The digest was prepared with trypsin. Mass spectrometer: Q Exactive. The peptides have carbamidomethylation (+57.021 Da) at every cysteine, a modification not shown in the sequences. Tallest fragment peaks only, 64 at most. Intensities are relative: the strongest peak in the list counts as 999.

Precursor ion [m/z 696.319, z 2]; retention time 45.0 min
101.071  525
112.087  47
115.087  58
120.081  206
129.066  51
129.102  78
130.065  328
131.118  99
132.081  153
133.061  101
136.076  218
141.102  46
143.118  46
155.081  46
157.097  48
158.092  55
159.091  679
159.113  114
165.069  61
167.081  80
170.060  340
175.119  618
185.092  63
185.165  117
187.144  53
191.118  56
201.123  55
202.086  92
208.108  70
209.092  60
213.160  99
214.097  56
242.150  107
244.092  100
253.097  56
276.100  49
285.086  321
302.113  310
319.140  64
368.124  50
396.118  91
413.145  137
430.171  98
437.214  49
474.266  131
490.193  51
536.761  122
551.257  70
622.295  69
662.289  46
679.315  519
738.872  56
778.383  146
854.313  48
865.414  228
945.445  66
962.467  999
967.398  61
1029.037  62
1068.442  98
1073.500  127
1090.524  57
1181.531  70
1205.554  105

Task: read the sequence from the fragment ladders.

With m/z 696.319 and charge 2+, the precursor has a neutral mass of 1390.623 Da.

Starting from water plus a proton (19.018), the y series reads from the C-terminus:
y1 175.119: +156.101 = R
y3 437.214: +262.095 = a gap that may be D + F, or M + M (this step gives no order)
y4 551.257: +114.043 = N
y5 622.295: +71.038 = A
y6 679.315: +57.020 = G
y7 778.383: +99.068 = V
y8 865.414: +87.031 = S
y9 962.467: +97.053 = P
y10 1090.524: +128.057 = Q
y11 1205.554: +115.030 = D
Gap from the last y ion to MH+: 186.08 = W

b series (read from the N-terminus; start 1.007, a proton):
b2 302.113: +301.106 = a gap that may be D + W (this step gives no order)
b3 430.171: +128.058 = Q

Reading, N- to C-terminus: WDQPSVGAN<262.095>R (unresolved stretches are given as masses).

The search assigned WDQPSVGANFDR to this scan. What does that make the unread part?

FD weighs 262.095, for the gap of 262.095.
Peptide mass: 1390.627 Da (calculated).

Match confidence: 99%
Fragment ions:
y1: 175.119
y3: 437.214
y4: 551.257
y5: 622.295
y6: 679.315
y7: 778.383
y8: 865.414
y9: 962.467
y10: 1090.524
y11: 1205.554
b2: 302.113
b3: 430.171
y1-NH3: 158.092
y6-NH3: 662.289
y9-NH3: 945.445
y10-NH3: 1073.500
y10-H2O²⁺: 536.761
b3-NH3: 413.145
int(GA): 129.066
int(VG-CO): 129.102
int(VG): 157.097
int(PS-H2O): 167.081
int(PS): 185.092
int(DQ): 244.092
immonium Q: 101.071
immonium R-NH3: 112.087
immonium F: 120.081
immonium W: 159.091